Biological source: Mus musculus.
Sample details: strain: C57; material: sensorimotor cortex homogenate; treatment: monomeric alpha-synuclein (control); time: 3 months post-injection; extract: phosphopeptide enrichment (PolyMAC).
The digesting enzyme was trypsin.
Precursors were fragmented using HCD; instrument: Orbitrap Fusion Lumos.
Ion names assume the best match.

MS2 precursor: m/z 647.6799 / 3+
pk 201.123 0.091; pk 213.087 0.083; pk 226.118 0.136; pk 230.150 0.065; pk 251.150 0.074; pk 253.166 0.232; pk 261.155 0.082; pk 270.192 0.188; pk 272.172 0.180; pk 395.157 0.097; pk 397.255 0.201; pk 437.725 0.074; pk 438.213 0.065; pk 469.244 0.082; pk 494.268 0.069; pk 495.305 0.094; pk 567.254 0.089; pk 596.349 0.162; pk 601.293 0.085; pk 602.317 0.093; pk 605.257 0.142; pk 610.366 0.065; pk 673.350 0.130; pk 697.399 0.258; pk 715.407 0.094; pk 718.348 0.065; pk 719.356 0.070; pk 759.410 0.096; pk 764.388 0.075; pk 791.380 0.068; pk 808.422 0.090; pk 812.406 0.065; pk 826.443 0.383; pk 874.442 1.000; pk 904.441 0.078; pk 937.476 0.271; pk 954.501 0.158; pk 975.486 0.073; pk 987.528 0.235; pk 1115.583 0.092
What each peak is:
PQ internal 226.118
HL internal 251.150
b2-NH3 253.166
b2 270.192
y3 397.255
b7(2+) 437.725
y8-NH3(2+) 469.244
b8(2+) 494.268
b4 495.305
b5 596.349
PQTYD internal 605.257
y5 610.366
y11(2+) 673.350
y6 697.399
b6 759.410
y7-H2O 808.422
y7 826.443
b7 874.442
y8-NH3 937.476
y8 954.501
b8 987.528
b9 1115.583
Rank 1: LRPQTYDLQESNVHLK
Confidence: 0.99
Modifications: none
Calculated monoisotopic mass: 1940.0116 Da
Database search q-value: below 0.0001
Organism: Mus musculus